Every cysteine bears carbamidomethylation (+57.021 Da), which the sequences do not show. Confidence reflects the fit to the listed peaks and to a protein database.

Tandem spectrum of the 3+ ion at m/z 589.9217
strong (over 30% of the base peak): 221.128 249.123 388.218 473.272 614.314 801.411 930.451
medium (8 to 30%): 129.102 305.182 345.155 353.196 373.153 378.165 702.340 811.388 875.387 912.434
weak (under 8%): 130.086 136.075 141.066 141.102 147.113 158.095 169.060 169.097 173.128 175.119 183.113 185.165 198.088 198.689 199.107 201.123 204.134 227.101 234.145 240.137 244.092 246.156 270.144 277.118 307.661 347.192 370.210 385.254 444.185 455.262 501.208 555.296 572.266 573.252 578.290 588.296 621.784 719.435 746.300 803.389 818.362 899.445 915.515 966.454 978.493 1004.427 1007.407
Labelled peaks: 147.11 y1, 234.15 y2, 388.22 y4, 614.31 y6, 307.66 y6(2+), 818.36 y8, 875.39 y9, 1004.43 y10, 244.09 b3, 1007.41 b12, 129.10 y1-H2O, 130.09 y1-NH3, 370.21 y4-H2O, 811.39 y9-CH4SO, 169.06 b2-H2O, 373.15 b4-H2O, 444.19 b5-H2O, 501.21 b6-H2O, 746.30 b9-H2O
Sequence: EGGFAGSGTEGGM[Oxidation]PEPGSK
Probability: 99%
Modified residues: oxidation on M13; Chemical formula: C72H110N20O30S; Precursor mass error: +0.9 ppm; Intensity explained: 28%; Taxon: Sordaria macrospora; Neutral mass: 1766.743 Da

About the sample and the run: The material is from Sordaria macrospora. Peptides were produced with trypsin as the protease.